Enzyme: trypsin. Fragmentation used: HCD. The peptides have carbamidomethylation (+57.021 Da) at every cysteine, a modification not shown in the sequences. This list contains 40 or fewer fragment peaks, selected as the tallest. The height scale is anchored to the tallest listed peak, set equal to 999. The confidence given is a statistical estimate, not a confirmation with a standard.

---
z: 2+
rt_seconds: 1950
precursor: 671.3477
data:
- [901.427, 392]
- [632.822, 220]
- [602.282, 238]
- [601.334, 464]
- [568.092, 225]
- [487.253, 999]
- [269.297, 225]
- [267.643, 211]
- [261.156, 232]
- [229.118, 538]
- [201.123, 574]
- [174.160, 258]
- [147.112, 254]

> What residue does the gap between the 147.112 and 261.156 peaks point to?
The gap is 114.044, which matches asparagine (N), residue mass 114.043.

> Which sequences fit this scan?
EVVLDLADPENK (confidence 99%)

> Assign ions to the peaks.
147.11 y1
261.16 y2
487.25 y4
602.28 y5
901.43 y8
229.12 b2
201.12 a2

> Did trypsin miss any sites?
It has none.

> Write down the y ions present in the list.
y1, y2, y4, y5 and y8.